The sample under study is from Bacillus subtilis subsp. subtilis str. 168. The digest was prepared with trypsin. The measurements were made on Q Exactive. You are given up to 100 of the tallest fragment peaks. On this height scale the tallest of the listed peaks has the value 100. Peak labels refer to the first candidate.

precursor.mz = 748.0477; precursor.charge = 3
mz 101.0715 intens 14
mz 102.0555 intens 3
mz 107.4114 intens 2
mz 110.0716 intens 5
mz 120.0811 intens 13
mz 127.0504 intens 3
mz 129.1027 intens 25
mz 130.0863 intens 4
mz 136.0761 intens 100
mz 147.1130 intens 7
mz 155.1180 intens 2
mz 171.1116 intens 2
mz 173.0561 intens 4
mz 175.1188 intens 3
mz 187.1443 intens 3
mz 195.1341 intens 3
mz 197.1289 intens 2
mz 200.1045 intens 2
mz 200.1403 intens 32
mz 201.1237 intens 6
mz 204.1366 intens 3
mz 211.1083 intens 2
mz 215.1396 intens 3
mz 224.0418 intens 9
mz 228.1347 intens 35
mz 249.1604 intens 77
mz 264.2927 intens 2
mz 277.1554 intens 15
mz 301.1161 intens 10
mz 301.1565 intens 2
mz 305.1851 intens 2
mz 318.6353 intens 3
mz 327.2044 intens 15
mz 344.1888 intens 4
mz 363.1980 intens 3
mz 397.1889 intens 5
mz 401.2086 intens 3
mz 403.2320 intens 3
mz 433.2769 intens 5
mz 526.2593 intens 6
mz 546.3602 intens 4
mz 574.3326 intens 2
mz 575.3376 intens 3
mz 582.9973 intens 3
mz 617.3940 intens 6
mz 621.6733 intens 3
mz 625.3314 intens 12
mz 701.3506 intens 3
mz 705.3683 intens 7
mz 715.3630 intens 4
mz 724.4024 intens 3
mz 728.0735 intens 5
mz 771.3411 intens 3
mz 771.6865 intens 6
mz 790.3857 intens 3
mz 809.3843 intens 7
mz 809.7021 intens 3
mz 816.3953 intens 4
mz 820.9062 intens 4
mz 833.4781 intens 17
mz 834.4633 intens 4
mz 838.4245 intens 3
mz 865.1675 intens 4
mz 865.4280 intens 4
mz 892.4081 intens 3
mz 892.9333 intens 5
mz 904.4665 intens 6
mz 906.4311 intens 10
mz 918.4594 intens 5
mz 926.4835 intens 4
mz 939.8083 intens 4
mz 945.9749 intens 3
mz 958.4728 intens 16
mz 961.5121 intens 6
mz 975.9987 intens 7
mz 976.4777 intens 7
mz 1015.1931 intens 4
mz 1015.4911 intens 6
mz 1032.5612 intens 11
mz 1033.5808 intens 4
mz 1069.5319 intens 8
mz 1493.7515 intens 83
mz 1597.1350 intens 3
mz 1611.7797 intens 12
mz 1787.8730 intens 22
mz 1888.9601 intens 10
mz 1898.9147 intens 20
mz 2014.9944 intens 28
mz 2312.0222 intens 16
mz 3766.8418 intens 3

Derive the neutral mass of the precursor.
With 1.00728 as the proton mass, (m/z − 1.00728) × 3 = 2241.121 Da.

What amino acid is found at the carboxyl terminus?
Arginine (R)

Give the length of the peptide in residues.
19 residues in total.

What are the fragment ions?
mz,ion
175.1188,y1
363.1980,y3
526.2593,y4
625.3314,y5
724.4024,y6
1493.7515,y13
820.9062,y14 2+
1787.8730,y15
958.4728,y16 2+
2014.9944,y17
228.1347,b2
327.2044,b3
1898.9147,y16-NH3
211.1083,b2-NH3
200.1403,a2
101.0715,immonium Q
102.0555,immonium E
120.0811,immonium F
136.0761,immonium Y

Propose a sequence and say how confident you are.
NLVQFM[Oxidation]NNKGELNVVYTSR, very high

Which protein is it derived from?
Uncharacterized UDP-glucosyltransferase YdhE (ydhE, O05496), residues 170 to 188.

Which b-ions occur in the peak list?
b2 and b3.

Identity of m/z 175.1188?
The peak at m/z 175.1188 belongs to y1, i.e. the last residue (R), charge 1+.